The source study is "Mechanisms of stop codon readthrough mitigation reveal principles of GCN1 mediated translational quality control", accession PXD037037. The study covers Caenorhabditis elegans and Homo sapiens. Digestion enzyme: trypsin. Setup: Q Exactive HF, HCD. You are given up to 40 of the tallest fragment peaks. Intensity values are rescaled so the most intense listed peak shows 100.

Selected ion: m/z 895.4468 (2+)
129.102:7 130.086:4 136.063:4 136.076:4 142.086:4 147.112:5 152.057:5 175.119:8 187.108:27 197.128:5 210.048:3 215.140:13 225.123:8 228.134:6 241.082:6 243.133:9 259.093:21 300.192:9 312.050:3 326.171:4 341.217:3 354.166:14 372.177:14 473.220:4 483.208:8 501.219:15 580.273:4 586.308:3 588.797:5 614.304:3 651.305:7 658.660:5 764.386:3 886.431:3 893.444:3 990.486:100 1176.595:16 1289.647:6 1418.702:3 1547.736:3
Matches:
- EIEELK(cm)PEIASSGSSR, 0.75
Identified fragments: 175.119 = y1 +R; 580.273 = y6; 651.305 = y7 +A; 764.386 = y8 +I; 893.444 = y9 +E; 990.486 = y10 +P; 1176.595 = y11 +K(cm); 588.797 = y11^2; 1418.702 = y13 +EL; 1547.736 = y14 +E; 243.133 = b2 +EI; 372.177 = b3 +E; 501.219 = b4 +E; 614.304 = b5 +L; 225.123 = b2-18; 354.166 = b3-18; 483.208 = b4-18; 215.140 = a2; 586.308 = a5; 886.431 = parent-18^2; 241.082 = internal-EE-18; 259.093 = internal-EE; 300.192 = internal-LK(cm)